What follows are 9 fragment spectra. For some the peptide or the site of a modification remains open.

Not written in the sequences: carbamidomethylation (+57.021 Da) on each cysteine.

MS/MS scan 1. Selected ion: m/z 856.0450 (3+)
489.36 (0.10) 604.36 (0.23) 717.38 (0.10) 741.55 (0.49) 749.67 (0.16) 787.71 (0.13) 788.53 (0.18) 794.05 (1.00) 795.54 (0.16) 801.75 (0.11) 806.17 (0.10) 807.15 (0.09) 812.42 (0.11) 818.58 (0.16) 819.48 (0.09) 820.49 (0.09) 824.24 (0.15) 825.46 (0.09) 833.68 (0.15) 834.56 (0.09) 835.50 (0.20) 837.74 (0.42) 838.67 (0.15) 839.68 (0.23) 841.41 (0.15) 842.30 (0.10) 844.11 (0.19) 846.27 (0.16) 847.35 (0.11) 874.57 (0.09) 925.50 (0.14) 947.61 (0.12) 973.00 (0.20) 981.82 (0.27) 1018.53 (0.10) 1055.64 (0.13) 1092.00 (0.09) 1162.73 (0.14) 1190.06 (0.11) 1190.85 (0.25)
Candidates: {"GEPTAFQSHM(ox)WDGSAESLEDNIK picked at isotope +1": 0.85}
Peak labels:
489.36 (0.10) [y4] 604.36 (0.23) [unknown] 717.38 (0.10) [unknown] 741.55 (0.49) [unknown] 749.67 (0.16) [unknown] 787.71 (0.13) [unknown] 788.53 (0.18) [unknown] 794.05 (1.00) [y21³⁺] 795.54 (0.16) [unknown] 801.75 (0.11) [unknown] 806.17 (0.10) [y14²⁺] 807.15 (0.09) [unknown] 812.42 (0.11) [unknown] 818.58 (0.16) [y7 or b8] 819.48 (0.09) [unknown] 820.49 (0.09) [unknown] 824.24 (0.15) [unknown] 825.46 (0.09) [unknown] 833.68 (0.15) [unknown] 834.56 (0.09) [unknown] 835.50 (0.20) [unknown] 837.74 (0.42) [unknown] 838.67 (0.15) [unknown] 839.68 (0.23) [unknown] 841.41 (0.15) [unknown] 842.30 (0.10) [unknown] 844.11 (0.19) [unknown] 846.27 (0.16) [unknown] 847.35 (0.11) [unknown] 874.57 (0.09) [y15²⁺ or b16²⁺] 925.50 (0.14) [unknown] 947.61 (0.12) [y8] 973.00 (0.20) [unknown] 981.82 (0.27) [unknown] 1018.53 (0.10) [y9] 1055.64 (0.13) [y18²⁺] 1092.00 (0.09) [unknown] 1162.73 (0.14) [y11] 1190.06 (0.11) [y21²⁺] 1190.85 (0.25) [unknown]

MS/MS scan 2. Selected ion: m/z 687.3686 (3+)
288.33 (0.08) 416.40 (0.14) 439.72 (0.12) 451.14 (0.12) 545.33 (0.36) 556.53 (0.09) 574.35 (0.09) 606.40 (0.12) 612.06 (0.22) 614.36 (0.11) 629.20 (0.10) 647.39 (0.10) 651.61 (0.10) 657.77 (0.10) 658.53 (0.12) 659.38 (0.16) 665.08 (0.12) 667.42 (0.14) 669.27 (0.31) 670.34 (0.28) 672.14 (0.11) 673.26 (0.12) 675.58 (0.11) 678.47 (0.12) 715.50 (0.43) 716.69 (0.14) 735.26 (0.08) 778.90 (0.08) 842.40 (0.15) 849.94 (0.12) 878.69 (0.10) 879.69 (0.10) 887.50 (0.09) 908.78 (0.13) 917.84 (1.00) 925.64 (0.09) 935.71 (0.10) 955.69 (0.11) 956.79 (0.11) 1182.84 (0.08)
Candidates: {"ILPELTEELSGYGLQ(deam)QLR": 0.85, "ILPELTEELSGYGLQQ(deam)LR": 0.15}
Peak labels for the first candidate:
288.33 (0.08) [y2] 416.40 (0.14) [y3] 439.72 (0.12) [unknown] 451.14 (0.12) [unknown] 545.33 (0.36) [y4] 556.53 (0.09) [unknown] 574.35 (0.09) [unknown] 606.40 (0.12) [unknown] 612.06 (0.22) [unknown] 614.36 (0.11) [unknown] 629.20 (0.10) [unknown] 647.39 (0.10) [unknown] 651.61 (0.10) [unknown] 657.77 (0.10) [unknown] 658.53 (0.12) [y5] 659.38 (0.16) [unknown] 665.08 (0.12) [unknown] 667.42 (0.14) [b6] 669.27 (0.31) [unknown] 670.34 (0.28) [unknown] 672.14 (0.11) [unknown] 673.26 (0.12) [unknown] 675.58 (0.11) [unknown] 678.47 (0.12) [unknown] 715.50 (0.43) [y6] 716.69 (0.14) [y6 isotope] 735.26 (0.08) [unknown] 778.90 (0.08) [unknown] 842.40 (0.15) [unknown] 849.94 (0.12) [unknown] 878.69 (0.10) [y7] 879.69 (0.10) [unknown] 887.50 (0.09) [unknown] 908.78 (0.13) [unknown] 917.84 (1.00) [y16²⁺] 925.64 (0.09) [b8] 935.71 (0.10) [y8] 955.69 (0.11) [unknown] 956.79 (0.11) [unknown] 1182.84 (0.08) [b11]

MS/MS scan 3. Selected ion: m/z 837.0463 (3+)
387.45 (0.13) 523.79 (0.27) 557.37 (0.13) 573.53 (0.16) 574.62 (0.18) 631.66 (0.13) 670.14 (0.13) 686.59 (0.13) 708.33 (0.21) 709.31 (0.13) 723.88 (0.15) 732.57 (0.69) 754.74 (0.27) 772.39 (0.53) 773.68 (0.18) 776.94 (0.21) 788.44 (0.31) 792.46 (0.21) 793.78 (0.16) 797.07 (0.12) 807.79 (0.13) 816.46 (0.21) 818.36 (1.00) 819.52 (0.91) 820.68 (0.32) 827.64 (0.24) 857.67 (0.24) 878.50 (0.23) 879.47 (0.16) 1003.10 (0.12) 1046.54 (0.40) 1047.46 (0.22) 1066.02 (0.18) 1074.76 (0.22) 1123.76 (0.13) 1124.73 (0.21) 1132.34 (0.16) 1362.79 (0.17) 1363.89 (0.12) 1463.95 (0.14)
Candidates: {"YVVVSHTAGSSCNTPASCQQQ(deam)AR": 0.35, "YVVVSHTAGSSCNTPASCQ(deam)QQAR": 0.30, "YVVVSHTAGSSCNTPASCQQ(deam)QAR": 0.25}
Peak labels for the first candidate:
387.45 (0.13) [unknown] 523.79 (0.27) [y9²⁺] 557.37 (0.13) [unknown] 573.53 (0.16) [unknown] 574.62 (0.18) [y10²⁺] 631.66 (0.13) [y11²⁺ or y5] 670.14 (0.13) [unknown] 686.59 (0.13) [unknown] 708.33 (0.21) [unknown] 709.31 (0.13) [unknown] 723.88 (0.15) [unknown] 732.57 (0.69) [b14²⁺] 754.74 (0.27) [y13²⁺] 772.39 (0.53) [unknown] 773.68 (0.18) [unknown] 776.94 (0.21) [unknown] 788.44 (0.31) [unknown] 792.46 (0.21) [unknown] 793.78 (0.16) [unknown] 797.07 (0.12) [unknown] 807.79 (0.13) [unknown] 816.46 (0.21) [b16²⁺] 818.36 (1.00) [unknown] 819.52 (0.91) [unknown] 820.68 (0.32) [unknown] 827.64 (0.24) [unknown] 857.67 (0.24) [b8] 878.50 (0.23) [y7] 879.47 (0.16) [y7 isotope] 1003.10 (0.12) [unknown] 1046.54 (0.40) [y9] 1047.46 (0.22) [y9 isotope] 1066.02 (0.18) [unknown] 1074.76 (0.22) [y20²⁺] 1123.76 (0.13) [b21-H2O²⁺] 1124.73 (0.21) [unknown] 1132.34 (0.16) [unknown] 1362.79 (0.17) [b13] 1363.89 (0.12) [b13 isotope] 1463.95 (0.14) [b14]

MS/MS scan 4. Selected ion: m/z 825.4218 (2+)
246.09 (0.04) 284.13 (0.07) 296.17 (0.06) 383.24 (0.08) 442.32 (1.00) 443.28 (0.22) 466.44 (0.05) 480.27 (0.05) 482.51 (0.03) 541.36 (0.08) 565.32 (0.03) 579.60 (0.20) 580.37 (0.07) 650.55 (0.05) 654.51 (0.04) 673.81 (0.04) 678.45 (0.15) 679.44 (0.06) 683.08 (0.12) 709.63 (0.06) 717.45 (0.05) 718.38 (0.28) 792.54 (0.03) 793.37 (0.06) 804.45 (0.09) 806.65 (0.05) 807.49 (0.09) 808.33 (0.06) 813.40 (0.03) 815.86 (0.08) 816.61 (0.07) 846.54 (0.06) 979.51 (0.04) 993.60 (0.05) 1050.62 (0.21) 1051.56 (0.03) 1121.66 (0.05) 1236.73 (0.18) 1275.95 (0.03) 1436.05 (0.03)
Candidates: {"TIAQN(deam)AGFEGSVVVEK": 0.95}
Peak labels:
246.09 (0.04) [unknown] 284.13 (0.07) [unknown] 296.17 (0.06) [unknown] 383.24 (0.08) [unknown] 442.32 (1.00) [unknown] 443.28 (0.22) [unknown] 466.44 (0.05) [unknown] 480.27 (0.05) [unknown] 482.51 (0.03) [unknown] 541.36 (0.08) [unknown] 565.32 (0.03) [unknown] 579.60 (0.20) [unknown] 580.37 (0.07) [unknown] 650.55 (0.05) [unknown] 654.51 (0.04) [unknown] 673.81 (0.04) [unknown] 678.45 (0.15) [unknown] 679.44 (0.06) [unknown] 683.08 (0.12) [y13²⁺] 709.63 (0.06) [unknown] 717.45 (0.05) [y7] 718.38 (0.28) [y14²⁺] 792.54 (0.03) [unknown] 793.37 (0.06) [unknown] 804.45 (0.09) [b8] 806.65 (0.05) [unknown] 807.49 (0.09) [unknown] 808.33 (0.06) [unknown] 813.40 (0.03) [unknown] 815.86 (0.08) [unknown] 816.61 (0.07) [precursor-H2O²⁺] 846.54 (0.06) [y8] 979.51 (0.04) [unknown] 993.60 (0.05) [y9] 1050.62 (0.21) [y10] 1051.56 (0.03) [y10 isotope] 1121.66 (0.05) [y11] 1236.73 (0.18) [y12] 1275.95 (0.03) [unknown] 1436.05 (0.03) [unknown]

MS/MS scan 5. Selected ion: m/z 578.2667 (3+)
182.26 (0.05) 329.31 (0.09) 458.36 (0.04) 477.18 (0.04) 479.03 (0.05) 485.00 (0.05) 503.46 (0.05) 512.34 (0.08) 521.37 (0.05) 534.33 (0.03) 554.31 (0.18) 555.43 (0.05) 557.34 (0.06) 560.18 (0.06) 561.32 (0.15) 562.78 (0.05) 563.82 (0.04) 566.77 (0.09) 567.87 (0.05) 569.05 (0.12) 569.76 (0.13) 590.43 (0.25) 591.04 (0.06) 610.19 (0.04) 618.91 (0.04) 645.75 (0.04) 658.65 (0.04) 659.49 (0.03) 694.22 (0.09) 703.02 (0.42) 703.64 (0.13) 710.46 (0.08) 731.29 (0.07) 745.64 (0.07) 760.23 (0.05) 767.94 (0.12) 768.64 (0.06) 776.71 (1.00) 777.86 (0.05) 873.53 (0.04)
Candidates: {"HNPFYSNYRPQFY": 0.99}
Peak labels:
182.26 (0.05) [y1] 329.31 (0.09) [y2] 458.36 (0.04) [unknown] 477.18 (0.04) [unknown] 479.03 (0.05) [unknown] 485.00 (0.05) [unknown] 503.46 (0.05) [unknown] 512.34 (0.08) [b8²⁺] 521.37 (0.05) [unknown] 534.33 (0.03) [unknown] 554.31 (0.18) [y4] 555.43 (0.05) [y4 isotope] 557.34 (0.06) [unknown] 560.18 (0.06) [unknown] 561.32 (0.15) [unknown] 562.78 (0.05) [unknown] 563.82 (0.04) [unknown] 566.77 (0.09) [unknown] 567.87 (0.05) [unknown] 569.05 (0.12) [unknown] 569.76 (0.13) [unknown] 590.43 (0.25) [b9²⁺] 591.04 (0.06) [unknown] 610.19 (0.04) [unknown] 618.91 (0.04) [unknown] 645.75 (0.04) [unknown] 658.65 (0.04) [unknown] 659.49 (0.03) [unknown] 694.22 (0.09) [unknown] 703.02 (0.42) [b11²⁺] 703.64 (0.13) [unknown] 710.46 (0.08) [y5] 731.29 (0.07) [unknown] 745.64 (0.07) [unknown] 760.23 (0.05) [unknown] 767.94 (0.12) [unknown] 768.64 (0.06) [unknown] 776.71 (1.00) [b12²⁺] 777.86 (0.05) [unknown] 873.53 (0.04) [y6]

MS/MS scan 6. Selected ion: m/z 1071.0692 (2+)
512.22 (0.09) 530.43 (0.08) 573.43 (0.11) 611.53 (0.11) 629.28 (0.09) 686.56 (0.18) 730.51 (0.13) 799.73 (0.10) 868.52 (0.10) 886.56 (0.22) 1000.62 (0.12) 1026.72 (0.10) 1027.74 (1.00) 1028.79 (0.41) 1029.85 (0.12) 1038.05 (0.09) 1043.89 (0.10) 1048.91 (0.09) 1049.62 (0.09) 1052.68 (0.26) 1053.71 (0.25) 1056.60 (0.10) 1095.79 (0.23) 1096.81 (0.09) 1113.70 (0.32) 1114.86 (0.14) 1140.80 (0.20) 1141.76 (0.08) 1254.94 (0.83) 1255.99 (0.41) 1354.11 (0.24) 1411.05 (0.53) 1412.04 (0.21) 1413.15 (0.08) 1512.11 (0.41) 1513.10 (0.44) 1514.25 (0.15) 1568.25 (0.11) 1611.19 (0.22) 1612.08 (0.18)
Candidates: {"EDADVVTGVNLPMLIEVLGR picked at isotope +1": 0.99}
Peak labels:
512.22 (0.09) [b5-H2O] 530.43 (0.08) [b5] 573.43 (0.11) [y5] 611.53 (0.11) [b6-H2O] 629.28 (0.09) [b6] 686.56 (0.18) [y6] 730.51 (0.13) [b7] 799.73 (0.10) [y7] 868.52 (0.10) [b9-H2O] 886.56 (0.22) [b9] 1000.62 (0.12) [b10] 1026.72 (0.10) [unknown] 1027.74 (1.00) [y9] 1028.79 (0.41) [y9 isotope] 1029.85 (0.12) [unknown] 1038.05 (0.09) [unknown] 1043.89 (0.10) [unknown] 1048.91 (0.09) [unknown] 1049.62 (0.09) [unknown] 1052.68 (0.26) [unknown] 1053.71 (0.25) [unknown] 1056.60 (0.10) [unknown] 1095.79 (0.23) [unknown] 1096.81 (0.09) [unknown] 1113.70 (0.32) [b11] 1114.86 (0.14) [b11 isotope] 1140.80 (0.20) [y10] 1141.76 (0.08) [y10 isotope] 1254.94 (0.83) [y11] 1255.99 (0.41) [y11 isotope] 1354.11 (0.24) [unknown] 1411.05 (0.53) [y13] 1412.04 (0.21) [y13 isotope] 1413.15 (0.08) [unknown] 1512.11 (0.41) [y14] 1513.10 (0.44) [y14 isotope] 1514.25 (0.15) [unknown] 1568.25 (0.11) [unknown] 1611.19 (0.22) [y15] 1612.08 (0.18) [y15 isotope]

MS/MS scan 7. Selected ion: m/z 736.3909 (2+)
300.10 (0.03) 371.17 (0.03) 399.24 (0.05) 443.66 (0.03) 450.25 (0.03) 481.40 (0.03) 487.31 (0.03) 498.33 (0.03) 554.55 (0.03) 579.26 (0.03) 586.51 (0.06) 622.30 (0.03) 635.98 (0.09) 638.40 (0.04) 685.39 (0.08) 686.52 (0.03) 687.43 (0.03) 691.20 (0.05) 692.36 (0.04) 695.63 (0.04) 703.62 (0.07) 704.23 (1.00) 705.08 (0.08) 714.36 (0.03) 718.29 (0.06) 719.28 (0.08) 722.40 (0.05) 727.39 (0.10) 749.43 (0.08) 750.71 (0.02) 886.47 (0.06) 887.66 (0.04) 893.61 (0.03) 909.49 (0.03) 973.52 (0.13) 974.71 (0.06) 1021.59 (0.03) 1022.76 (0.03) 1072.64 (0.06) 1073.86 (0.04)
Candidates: {"TVVVVSHGLEQM(ox)R picked at isotope +1": 0.99}
Peak labels:
300.10 (0.03) [b3] 371.17 (0.03) [unknown] 399.24 (0.05) [b4] 443.66 (0.03) [unknown] 450.25 (0.03) [y3] 481.40 (0.03) [unknown] 487.31 (0.03) [y8²⁺] 498.33 (0.03) [b5] 554.55 (0.03) [unknown] 579.26 (0.03) [y4] 586.51 (0.06) [y10²⁺] 622.30 (0.03) [unknown] 635.98 (0.09) [y11²⁺] 638.40 (0.04) [unknown] 685.39 (0.08) [y12²⁺] 686.52 (0.03) [unknown] 687.43 (0.03) [unknown] 691.20 (0.05) [unknown] 692.36 (0.04) [y5] 695.63 (0.04) [unknown] 703.62 (0.07) [unknown] 704.23 (1.00) [unknown] 705.08 (0.08) [unknown] 714.36 (0.03) [unknown] 718.29 (0.06) [unknown] 719.28 (0.08) [unknown] 722.40 (0.05) [b7] 727.39 (0.10) [unknown] 749.43 (0.08) [y6] 750.71 (0.02) [unknown] 886.47 (0.06) [y7] 887.66 (0.04) [unknown] 893.61 (0.03) [unknown] 909.49 (0.03) [unknown] 973.52 (0.13) [y8] 974.71 (0.06) [y8 isotope] 1021.59 (0.03) [b10] 1022.76 (0.03) [unknown] 1072.64 (0.06) [y9] 1073.86 (0.04) [unknown]

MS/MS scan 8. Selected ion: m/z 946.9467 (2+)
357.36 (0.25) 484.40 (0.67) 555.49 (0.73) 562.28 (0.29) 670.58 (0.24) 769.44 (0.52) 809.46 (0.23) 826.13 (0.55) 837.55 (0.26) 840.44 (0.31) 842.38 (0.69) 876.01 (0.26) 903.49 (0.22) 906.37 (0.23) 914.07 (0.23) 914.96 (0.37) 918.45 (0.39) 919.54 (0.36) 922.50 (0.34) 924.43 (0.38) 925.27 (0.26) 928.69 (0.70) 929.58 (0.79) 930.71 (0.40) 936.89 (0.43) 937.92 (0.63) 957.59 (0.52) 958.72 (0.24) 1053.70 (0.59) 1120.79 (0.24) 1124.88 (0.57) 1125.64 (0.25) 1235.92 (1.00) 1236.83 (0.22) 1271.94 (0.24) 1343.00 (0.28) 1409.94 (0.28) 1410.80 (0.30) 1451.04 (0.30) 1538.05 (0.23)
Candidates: {"ELLSSQDYDGDN(deam)APVIR": 0.98}
Peak labels:
357.36 (0.25) [unknown] 484.40 (0.67) [y4] 555.49 (0.73) [y5] 562.28 (0.29) [unknown] 670.58 (0.24) [y6] 769.44 (0.52) [y14²⁺] 809.46 (0.23) [unknown] 826.13 (0.55) [y15²⁺] 837.55 (0.26) [unknown] 840.44 (0.31) [unknown] 842.38 (0.69) [y8] 876.01 (0.26) [unknown] 903.49 (0.22) [unknown] 906.37 (0.23) [unknown] 914.07 (0.23) [unknown] 914.96 (0.37) [unknown] 918.45 (0.39) [unknown] 919.54 (0.36) [unknown] 922.50 (0.34) [unknown] 924.43 (0.38) [unknown] 925.27 (0.26) [unknown] 928.69 (0.70) [unknown] 929.58 (0.79) [unknown] 930.71 (0.40) [unknown] 936.89 (0.43) [b8] 937.92 (0.63) [precursor-H2O²⁺] 957.59 (0.52) [y9] 958.72 (0.24) [y9 isotope] 1053.70 (0.59) [unknown] 1120.79 (0.24) [y10] 1124.88 (0.57) [unknown] 1125.64 (0.25) [unknown] 1235.92 (1.00) [y11] 1236.83 (0.22) [y11 isotope] 1271.94 (0.24) [unknown] 1343.00 (0.28) [unknown] 1409.94 (0.28) [b13] 1410.80 (0.30) [b13 isotope] 1451.04 (0.30) [y13] 1538.05 (0.23) [y14]

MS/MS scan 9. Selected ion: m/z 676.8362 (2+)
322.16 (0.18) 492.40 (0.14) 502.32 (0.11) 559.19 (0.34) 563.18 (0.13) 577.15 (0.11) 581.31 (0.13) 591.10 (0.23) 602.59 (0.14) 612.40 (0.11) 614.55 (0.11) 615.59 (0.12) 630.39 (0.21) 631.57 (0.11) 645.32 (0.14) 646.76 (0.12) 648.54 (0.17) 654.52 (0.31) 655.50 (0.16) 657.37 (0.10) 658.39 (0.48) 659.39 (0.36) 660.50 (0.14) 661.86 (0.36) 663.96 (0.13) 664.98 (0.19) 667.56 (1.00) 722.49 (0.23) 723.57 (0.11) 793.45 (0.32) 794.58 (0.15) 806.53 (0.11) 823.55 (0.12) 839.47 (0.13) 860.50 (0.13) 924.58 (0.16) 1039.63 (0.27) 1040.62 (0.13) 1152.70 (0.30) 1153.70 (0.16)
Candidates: {"AQLDMATEAVFR picked at isotope +1": 0.99}
Peak labels:
322.16 (0.18) [y2] 492.40 (0.14) [y4] 502.32 (0.11) [unknown] 559.19 (0.34) [b5] 563.18 (0.13) [unknown] 577.15 (0.11) [y10²⁺] 581.31 (0.13) [unknown] 591.10 (0.23) [unknown] 602.59 (0.14) [unknown] 612.40 (0.11) [b6-H2O] 614.55 (0.11) [unknown] 615.59 (0.12) [unknown] 630.39 (0.21) [b6] 631.57 (0.11) [b6 isotope] 645.32 (0.14) [unknown] 646.76 (0.12) [unknown] 648.54 (0.17) [unknown] 654.52 (0.31) [unknown] 655.50 (0.16) [unknown] 657.37 (0.10) [unknown] 658.39 (0.48) [unknown] 659.39 (0.36) [unknown] 660.50 (0.14) [unknown] 661.86 (0.36) [unknown] 663.96 (0.13) [unknown] 664.98 (0.19) [unknown] 667.56 (1.00) [precursor-H2O²⁺] 722.49 (0.23) [y6] 723.57 (0.11) [y6 isotope] 793.45 (0.32) [y7] 794.58 (0.15) [y7 isotope] 806.53 (0.11) [unknown] 823.55 (0.12) [unknown] 839.47 (0.13) [unknown] 860.50 (0.13) [b8] 924.58 (0.16) [y8] 1039.63 (0.27) [y9] 1040.62 (0.13) [y9 isotope] 1152.70 (0.30) [y10] 1153.70 (0.16) [y10 isotope]

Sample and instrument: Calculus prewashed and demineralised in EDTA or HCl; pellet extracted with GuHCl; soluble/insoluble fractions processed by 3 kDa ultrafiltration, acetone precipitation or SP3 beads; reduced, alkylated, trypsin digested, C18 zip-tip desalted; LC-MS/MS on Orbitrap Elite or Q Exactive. Sample conditions: organism: Homo sapiens; material: ancient dental calculus; protein fraction: insoluble (GuHCl). Digestion protease: trypsin. The fragment scans are low resolution (about ±0.5 m/z).